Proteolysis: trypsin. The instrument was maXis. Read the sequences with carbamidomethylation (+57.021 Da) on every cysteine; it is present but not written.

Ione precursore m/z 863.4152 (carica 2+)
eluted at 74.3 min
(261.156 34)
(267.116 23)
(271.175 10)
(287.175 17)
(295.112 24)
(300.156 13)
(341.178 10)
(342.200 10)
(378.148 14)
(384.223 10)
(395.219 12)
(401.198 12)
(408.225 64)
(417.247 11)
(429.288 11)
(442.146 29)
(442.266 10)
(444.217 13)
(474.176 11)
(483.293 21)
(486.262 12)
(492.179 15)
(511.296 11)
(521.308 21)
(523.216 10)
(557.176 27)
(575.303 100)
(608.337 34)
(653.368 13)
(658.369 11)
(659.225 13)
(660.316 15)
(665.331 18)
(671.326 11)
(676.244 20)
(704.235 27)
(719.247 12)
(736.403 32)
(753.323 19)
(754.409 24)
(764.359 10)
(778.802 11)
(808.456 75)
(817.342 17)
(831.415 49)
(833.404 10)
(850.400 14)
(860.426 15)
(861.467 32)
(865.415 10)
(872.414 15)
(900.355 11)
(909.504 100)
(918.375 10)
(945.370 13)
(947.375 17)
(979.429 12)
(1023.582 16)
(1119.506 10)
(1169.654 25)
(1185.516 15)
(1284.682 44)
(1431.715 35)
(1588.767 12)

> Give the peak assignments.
[(909.504, "y9"), (808.456, "y8"), (408.225, "y4"), (831.415, "precursor-64(2+)"), (1284.682, "y12"), (1431.715, "y13"), (608.337, "y6"), (261.156, "y3"), (442.146, "b3"), (557.176, "b4"), (704.235, "b5"), (1169.654, "y11"), (295.112, "b2"), (267.116, "a2"), (521.308, "y5"), (676.244, "a5"), (753.323, "b6-64"), (378.148, "b3-64"), (900.355, "b7-18"), (918.375, "b7")]

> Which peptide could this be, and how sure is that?
1. M[Oxidation]FM[Oxidation]DFLTSLSIFGGK (0.99)

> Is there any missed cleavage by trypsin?
Count: 0.

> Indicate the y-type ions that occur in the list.
y3, y4, y5, y6, y8, y9, y11, y12 and y13.